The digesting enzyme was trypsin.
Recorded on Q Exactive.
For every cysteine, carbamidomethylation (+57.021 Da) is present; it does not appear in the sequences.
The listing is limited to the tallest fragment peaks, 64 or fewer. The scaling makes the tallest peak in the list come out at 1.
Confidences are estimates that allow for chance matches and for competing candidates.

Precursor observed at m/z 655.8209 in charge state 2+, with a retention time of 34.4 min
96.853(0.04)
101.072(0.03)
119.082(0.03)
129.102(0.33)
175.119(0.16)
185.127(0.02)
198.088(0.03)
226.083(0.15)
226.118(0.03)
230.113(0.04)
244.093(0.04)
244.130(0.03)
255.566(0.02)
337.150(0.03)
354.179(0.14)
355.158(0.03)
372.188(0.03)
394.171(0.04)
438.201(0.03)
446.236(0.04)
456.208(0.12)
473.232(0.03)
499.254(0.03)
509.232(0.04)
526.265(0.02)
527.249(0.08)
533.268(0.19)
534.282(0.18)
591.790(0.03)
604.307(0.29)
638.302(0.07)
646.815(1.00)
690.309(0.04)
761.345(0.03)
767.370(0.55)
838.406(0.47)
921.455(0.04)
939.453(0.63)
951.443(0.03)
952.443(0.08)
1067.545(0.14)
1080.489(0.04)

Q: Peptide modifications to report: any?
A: Modifications to report: none.

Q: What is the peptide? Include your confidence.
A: QDKTAYASAAER, probability 0.99

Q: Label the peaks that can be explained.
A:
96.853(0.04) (n/a)
101.072(0.03) (a_1)
119.082(0.03) (n/a)
129.102(0.33) (n/a)
175.119(0.16) (y_1)
185.127(0.02) (n/a)
198.088(0.03) (n/a)
226.083(0.15) (b_2-H2O)
226.118(0.03) (n/a)
230.113(0.04) (int ASA)
244.093(0.04) (b_2)
244.130(0.03) (int DK)
255.566(0.02) (n/a)
337.150(0.03) (n/a)
354.179(0.14) (n/a)
355.158(0.03) (b_3-NH3)
372.188(0.03) (b_3)
394.171(0.04) (n/a)
438.201(0.03) (n/a)
446.236(0.04) (y_4)
456.208(0.12) (b_4-NH3)
473.232(0.03) (b_4)
499.254(0.03) (n/a)
509.232(0.04) (n/a)
526.265(0.02) (b_5-H2O)
527.249(0.08) (b_5-NH3)
533.268(0.19) (y_5)
534.282(0.18) (y_10++)
591.790(0.03) (y_11++)
604.307(0.29) (y_6)
638.302(0.07) (n/a)
646.815(1.00) (parent-H2O++)
690.309(0.04) (b_6-NH3)
761.345(0.03) (b_7-NH3)
767.370(0.55) (y_7)
838.406(0.47) (y_8)
921.455(0.04) (n/a)
939.453(0.63) (y_9)
951.443(0.03) (n/a)
952.443(0.08) (n/a)
1067.545(0.14) (y_10)
1080.489(0.04) (n/a)